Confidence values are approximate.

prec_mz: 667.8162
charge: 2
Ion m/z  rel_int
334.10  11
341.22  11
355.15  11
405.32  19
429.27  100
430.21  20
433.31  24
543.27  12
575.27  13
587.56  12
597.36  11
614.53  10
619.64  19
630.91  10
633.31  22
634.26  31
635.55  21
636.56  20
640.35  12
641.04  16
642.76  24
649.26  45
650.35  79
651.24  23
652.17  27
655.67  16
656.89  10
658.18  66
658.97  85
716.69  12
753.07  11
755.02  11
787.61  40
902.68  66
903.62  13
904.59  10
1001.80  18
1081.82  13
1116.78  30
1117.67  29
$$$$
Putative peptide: AM(ox)DVDAEAQAGLK (prob. 99%)
Matched intensity: 31%
Cleavages seen: 6 of 12
Measured neutral mass: 1333.618 Da
What each peak is:
405.32,a4
433.31,b4
587.56,y6
658.97,p-H2O^2+
716.69,y7
787.61,y8
902.68,y9
903.62,y9 iso1
1001.80,y10
1116.78,y11

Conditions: In terms of species, the sample is from Selaginella moellendorffii. Sample conditions: run type: fraction series; material: green tissue; extract: native protein extract, size exclusion chromatography; fraction: SEC fraction 03. Digestion of the proteins employed trypsin. The instrument in this experiment was Orbitrap Fusion Lumos. Fragment tolerance: 0.5 m/z.